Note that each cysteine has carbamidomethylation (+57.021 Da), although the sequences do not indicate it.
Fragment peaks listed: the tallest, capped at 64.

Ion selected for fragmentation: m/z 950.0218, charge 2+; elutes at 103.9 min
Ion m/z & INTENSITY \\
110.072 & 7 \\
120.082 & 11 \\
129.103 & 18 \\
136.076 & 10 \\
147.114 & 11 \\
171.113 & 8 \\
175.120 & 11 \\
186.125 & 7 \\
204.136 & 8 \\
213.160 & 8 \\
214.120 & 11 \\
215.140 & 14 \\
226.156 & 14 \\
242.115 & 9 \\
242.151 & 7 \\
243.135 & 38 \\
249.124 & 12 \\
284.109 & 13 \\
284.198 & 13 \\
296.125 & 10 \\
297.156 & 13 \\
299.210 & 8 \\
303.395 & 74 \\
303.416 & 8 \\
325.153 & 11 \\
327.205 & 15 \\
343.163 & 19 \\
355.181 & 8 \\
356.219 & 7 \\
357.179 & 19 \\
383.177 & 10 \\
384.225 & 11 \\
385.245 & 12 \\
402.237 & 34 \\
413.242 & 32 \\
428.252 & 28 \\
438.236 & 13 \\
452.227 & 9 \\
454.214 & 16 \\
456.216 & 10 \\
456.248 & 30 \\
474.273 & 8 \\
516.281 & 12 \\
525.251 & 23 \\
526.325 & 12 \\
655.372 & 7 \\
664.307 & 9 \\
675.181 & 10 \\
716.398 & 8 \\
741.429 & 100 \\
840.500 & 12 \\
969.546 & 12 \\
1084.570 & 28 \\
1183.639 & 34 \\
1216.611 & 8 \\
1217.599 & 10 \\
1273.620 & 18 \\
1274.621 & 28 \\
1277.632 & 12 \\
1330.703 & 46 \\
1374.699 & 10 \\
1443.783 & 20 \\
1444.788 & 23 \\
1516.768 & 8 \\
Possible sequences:
  LEGGVIFVDEVPKNPTGK, 0.99
Modified residues: none; Elemental formula: C86H139N21O27; Observed mass: 1898.029 Da; Residues whose order the peaks leave open: L1-E2, P12-K13, P15-T16
Assignments: 147.11 is y1+ | 204.14 is y2+ | 402.24 is y4+ | 516.28 is y5+ | 741.43 is y7+ | 840.50 is y8+ | 969.55 is y9+ | 1084.57 is y10+ | 1183.64 is y11+ | 1330.70 is y12+ | 1443.78 is y13+ | 243.14 is b2+ | 357.18 is b4+ | 456.25 is b5+ | 716.40 is b7+ | 129.10 is y1-H2O+ | 186.13 is y2-H2O+ | 384.23 is y4-H2O+ | 438.24 is b5-H2O+ | 215.14 is a2+ | 428.25 is a5+ | 213.16 is internal-VI | 214.12 is internal-GGV | 226.16 is internal-PK | 327.21 is internal-GGVI | 343.16 is internal-EGGV | 120.08 is immonium F | 1444.79 is y13+ iso1

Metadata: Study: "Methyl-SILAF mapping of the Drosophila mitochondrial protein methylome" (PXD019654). The sample analysed here came from Drosophila melanogaster. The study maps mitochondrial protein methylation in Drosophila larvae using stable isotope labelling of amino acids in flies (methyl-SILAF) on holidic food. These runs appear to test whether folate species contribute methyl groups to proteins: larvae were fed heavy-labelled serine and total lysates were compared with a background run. The digestion used trypsin. Acquired with HCD fragmentation.